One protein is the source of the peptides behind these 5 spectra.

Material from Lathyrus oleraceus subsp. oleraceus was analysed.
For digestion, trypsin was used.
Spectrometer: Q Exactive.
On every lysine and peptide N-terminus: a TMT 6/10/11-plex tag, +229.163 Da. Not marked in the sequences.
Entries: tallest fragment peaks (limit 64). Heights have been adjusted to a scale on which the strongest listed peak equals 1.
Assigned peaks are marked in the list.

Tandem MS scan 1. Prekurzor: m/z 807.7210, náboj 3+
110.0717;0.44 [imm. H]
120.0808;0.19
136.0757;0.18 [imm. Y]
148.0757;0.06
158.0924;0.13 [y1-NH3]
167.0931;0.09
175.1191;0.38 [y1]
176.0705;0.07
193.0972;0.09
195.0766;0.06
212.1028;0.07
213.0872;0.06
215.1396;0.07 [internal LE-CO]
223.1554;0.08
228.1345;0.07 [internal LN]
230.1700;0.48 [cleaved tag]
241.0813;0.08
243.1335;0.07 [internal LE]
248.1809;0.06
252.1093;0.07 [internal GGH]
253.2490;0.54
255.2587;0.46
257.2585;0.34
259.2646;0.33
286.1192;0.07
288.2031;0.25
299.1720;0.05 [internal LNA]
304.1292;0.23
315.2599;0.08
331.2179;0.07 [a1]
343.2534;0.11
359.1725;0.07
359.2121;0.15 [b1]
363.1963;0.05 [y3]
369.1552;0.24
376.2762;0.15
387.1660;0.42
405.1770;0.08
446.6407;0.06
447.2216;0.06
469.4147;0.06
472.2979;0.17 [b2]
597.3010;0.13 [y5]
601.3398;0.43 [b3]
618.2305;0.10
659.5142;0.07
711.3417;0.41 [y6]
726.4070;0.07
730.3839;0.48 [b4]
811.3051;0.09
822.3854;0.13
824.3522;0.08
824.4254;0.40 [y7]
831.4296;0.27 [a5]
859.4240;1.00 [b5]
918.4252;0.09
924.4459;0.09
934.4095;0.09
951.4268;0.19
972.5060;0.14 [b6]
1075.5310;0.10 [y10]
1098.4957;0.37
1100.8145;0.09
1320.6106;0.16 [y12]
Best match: ELEEEIENMGGHLNAYTSR (confidence 99%)

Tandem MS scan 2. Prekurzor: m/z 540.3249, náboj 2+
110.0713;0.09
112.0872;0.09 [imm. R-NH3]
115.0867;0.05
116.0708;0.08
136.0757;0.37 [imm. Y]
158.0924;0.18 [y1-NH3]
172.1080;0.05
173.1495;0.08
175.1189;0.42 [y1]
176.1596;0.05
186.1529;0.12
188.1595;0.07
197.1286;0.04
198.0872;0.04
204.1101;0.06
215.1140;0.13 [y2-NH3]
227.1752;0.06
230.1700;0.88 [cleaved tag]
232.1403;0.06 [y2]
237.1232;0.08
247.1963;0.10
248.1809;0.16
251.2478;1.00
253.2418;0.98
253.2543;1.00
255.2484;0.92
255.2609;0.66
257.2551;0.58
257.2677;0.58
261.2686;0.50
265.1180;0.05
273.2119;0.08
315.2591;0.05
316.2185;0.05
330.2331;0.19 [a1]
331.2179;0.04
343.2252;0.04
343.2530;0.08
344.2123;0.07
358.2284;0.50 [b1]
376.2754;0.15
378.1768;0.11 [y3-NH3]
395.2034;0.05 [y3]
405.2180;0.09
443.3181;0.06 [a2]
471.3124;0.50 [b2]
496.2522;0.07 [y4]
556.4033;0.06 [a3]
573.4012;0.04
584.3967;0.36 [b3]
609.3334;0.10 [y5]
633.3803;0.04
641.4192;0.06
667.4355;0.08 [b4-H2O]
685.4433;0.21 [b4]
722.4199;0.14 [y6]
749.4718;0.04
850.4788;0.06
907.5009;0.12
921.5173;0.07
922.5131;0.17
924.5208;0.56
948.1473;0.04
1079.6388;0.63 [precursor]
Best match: QLLTYGR (confidence 99%)

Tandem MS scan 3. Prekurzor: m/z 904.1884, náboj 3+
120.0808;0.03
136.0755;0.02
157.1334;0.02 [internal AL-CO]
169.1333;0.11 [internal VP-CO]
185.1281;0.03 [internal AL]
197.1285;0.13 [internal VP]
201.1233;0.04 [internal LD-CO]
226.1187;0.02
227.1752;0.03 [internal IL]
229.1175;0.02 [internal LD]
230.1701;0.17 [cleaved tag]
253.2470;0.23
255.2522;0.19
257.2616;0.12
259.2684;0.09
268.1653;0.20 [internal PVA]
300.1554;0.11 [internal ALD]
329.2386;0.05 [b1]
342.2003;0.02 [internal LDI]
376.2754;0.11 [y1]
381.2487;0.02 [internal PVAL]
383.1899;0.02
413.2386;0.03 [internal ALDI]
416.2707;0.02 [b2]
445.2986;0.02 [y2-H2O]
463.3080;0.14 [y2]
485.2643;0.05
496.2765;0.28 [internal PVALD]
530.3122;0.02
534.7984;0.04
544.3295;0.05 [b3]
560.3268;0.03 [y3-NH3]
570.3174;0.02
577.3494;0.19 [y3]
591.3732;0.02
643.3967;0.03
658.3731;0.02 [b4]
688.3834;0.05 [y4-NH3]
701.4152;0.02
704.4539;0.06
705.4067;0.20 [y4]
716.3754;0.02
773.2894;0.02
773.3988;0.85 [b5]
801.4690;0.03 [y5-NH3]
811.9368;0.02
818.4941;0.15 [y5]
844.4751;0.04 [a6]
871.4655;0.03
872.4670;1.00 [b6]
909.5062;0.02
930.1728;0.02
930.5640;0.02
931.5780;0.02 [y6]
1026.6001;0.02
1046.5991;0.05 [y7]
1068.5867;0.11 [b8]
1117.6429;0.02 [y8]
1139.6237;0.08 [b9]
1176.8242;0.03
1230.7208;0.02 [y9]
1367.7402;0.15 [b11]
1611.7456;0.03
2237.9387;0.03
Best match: VSQNDVPVALDILADILQNSK (confidence 99%)

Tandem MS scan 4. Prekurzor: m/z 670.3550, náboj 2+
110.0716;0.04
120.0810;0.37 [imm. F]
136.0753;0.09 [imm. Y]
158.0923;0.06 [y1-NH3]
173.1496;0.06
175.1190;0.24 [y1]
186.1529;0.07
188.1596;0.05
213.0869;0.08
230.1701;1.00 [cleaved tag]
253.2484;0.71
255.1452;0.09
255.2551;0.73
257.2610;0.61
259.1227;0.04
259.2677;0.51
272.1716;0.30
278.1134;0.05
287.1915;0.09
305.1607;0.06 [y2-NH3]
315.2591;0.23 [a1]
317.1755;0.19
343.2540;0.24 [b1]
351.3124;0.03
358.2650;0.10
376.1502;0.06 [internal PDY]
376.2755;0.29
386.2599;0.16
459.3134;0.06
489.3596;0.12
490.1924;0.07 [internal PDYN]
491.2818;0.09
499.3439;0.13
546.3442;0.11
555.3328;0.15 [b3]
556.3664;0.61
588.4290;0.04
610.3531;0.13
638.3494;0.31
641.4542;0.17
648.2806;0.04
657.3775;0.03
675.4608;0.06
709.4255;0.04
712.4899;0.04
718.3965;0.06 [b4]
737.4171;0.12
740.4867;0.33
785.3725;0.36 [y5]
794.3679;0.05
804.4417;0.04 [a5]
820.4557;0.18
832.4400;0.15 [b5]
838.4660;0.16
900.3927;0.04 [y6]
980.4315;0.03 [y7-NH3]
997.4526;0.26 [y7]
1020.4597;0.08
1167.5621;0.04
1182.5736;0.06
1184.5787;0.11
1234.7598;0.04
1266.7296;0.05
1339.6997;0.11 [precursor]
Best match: LPDYNWFR (confidence 99%)

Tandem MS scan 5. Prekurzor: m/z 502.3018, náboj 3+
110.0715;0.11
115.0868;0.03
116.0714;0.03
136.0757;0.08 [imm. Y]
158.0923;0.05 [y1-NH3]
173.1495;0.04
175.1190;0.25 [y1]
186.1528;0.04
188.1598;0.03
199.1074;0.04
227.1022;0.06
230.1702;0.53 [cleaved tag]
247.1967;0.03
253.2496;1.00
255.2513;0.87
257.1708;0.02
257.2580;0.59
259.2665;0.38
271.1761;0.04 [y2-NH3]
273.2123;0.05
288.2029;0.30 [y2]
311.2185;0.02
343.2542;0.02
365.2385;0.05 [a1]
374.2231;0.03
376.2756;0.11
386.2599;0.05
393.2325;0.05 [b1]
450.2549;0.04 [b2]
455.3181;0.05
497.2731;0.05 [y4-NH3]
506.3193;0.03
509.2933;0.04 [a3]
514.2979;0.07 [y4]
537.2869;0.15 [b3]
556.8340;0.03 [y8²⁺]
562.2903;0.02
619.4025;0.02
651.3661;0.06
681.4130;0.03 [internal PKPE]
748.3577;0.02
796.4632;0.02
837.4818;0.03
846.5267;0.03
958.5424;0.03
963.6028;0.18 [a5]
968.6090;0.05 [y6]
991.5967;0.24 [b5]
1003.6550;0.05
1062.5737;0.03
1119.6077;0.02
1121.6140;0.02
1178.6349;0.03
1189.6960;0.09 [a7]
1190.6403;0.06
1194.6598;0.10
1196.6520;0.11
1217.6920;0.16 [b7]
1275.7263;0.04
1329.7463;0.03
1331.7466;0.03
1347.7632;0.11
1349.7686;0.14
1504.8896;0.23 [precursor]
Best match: YGSPKPEIR (confidence 99%)

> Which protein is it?
mitochondrial processing peptidase (KIW84_034697, A0A9D4Y4M4, Pisum sativum).

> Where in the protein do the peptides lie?
YGSPKPEIR (79-87), ELEEEIENMGGHLNAYTSR (159-177), VSQNDVPVALDILADILQNSK (186-206), QLLTYGR (468-474), LPDYNWFR (517-524).

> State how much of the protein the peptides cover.
The protein has 532 residues and they cover 64 of them (12%).